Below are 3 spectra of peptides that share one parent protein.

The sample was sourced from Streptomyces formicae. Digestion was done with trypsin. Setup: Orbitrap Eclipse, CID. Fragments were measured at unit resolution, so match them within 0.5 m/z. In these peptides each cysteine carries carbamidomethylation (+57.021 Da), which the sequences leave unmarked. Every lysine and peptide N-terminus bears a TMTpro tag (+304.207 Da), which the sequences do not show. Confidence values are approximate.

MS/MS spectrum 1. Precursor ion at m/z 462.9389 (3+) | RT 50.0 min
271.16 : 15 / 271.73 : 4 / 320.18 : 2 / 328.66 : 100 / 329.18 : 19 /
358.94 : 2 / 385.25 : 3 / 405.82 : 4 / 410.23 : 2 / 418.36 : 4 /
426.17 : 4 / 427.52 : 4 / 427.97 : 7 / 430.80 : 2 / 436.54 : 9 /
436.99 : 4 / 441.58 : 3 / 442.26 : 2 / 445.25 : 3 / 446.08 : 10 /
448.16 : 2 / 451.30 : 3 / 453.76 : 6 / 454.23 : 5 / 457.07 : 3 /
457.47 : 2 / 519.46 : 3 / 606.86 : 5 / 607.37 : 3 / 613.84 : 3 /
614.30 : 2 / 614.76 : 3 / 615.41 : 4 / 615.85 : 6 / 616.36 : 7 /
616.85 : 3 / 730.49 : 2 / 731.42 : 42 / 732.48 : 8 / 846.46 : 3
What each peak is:
y5(2+)	328.66
b4	731.42
y4(2+) or y2-17	271.16
b4 iso1	732.48
b3	616.36
b8(2+)	606.86
b1	418.36
y3	385.25
b2	519.46
b5	846.46
Best candidate: ITPDDRPLR
Confidence in the match: 99%

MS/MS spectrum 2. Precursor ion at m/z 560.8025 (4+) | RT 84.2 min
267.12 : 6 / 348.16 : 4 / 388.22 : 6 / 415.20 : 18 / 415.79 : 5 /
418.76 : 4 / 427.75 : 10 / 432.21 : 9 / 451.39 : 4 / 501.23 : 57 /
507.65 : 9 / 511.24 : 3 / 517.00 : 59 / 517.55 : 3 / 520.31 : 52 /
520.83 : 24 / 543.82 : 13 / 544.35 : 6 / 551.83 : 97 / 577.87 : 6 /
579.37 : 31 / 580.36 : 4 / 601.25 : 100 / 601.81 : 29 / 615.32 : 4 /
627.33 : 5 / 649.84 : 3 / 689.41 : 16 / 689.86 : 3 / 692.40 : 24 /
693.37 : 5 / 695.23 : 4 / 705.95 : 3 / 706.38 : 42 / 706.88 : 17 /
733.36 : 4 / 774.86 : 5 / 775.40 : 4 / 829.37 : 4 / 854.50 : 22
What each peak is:
b8(2+)	601.25
b11(3+)	517.00
y9(2+)	520.31
b10(2+)	706.38
y5	579.37
y6	692.40
b5-18	854.50
y4-17 or y7(2+)	415.20
b16(3+)	689.41
b7(2+)	543.82
y4	432.21
y10(2+)	577.87
b4(2+)	388.22
y6 iso1	693.37
b11(2+)	774.86
y5 iso1	580.36
y7	829.37
b4	775.40
y13(2+)	733.36
b9(2+)	649.84
Best candidate: AWGRPVDDPLHLFAADR
Confidence in the match: 99%

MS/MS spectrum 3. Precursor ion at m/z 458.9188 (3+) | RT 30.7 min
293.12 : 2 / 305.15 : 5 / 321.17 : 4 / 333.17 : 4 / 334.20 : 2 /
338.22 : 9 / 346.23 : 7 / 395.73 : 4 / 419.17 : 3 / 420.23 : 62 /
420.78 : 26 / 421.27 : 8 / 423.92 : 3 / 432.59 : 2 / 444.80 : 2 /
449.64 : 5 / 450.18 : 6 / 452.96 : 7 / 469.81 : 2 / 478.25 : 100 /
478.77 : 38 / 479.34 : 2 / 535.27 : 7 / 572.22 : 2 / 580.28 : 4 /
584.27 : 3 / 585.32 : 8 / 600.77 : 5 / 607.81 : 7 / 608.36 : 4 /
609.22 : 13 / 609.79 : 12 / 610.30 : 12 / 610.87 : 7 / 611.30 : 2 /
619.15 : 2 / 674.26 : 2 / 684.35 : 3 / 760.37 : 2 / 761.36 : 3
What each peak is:
y9(2+)	478.25
b1	420.23
y8(2+)	420.78
y6	585.32
b2	535.27
y7	684.35
y6(2+)	293.12
Best candidate: DDRVPANAGR
Confidence in the match: 99%

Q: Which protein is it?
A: Enhanced intracellular survival protein (KY5_3702, A0A291QA97).

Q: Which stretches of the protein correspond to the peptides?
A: ITPDDRPLR (150-158), AWGRPVDDPLHLFAADR (270-286), DDRVPANAGR (326-335).

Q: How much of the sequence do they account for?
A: Coverage = 36/409 residues = 9%.